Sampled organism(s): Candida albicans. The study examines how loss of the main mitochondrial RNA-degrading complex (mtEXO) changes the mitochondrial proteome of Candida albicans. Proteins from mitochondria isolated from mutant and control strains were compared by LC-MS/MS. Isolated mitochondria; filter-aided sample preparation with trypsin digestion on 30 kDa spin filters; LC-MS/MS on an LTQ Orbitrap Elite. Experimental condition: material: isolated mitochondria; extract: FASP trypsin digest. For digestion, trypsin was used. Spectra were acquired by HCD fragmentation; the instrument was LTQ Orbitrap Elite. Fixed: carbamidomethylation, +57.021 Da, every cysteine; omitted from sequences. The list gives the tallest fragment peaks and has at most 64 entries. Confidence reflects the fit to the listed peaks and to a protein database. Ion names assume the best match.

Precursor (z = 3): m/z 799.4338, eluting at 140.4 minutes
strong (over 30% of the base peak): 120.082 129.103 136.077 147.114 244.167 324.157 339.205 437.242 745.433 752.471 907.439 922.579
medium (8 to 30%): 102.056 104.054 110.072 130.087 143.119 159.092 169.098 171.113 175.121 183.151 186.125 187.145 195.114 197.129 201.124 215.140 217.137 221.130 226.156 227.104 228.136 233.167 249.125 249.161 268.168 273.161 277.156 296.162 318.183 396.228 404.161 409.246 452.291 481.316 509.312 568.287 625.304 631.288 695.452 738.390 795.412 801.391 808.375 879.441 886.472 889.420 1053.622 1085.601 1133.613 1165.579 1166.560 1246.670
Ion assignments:
y1	147.114
y2	244.167
y7	695.452
y8	752.471
y10	922.579
y11	1053.622
y15^2	745.433
b2	277.156
b8	808.375
b9	907.439
y1-H2O	129.103
y1-NH3	130.087
y2-H2O	226.156
a2	249.161
a9	879.441
internal GVA	228.136
internal IGP	268.168
internal PPE	324.157
internal IGPA	339.205
internal SCGV	404.161
internal PPEI	437.242
internal PAVAI	452.291
internal PPEIM	568.287
internal PPEIMG	625.304
E immonium	102.056
M immonium	104.054
Y immonium	136.077
Candidate sequences:
1. YISCGVAGVPPEIMGIGPAVAIPK [90%]
Mods: only the fixed ones
Explained intensity: 58%
Protein's organism: Candida albicans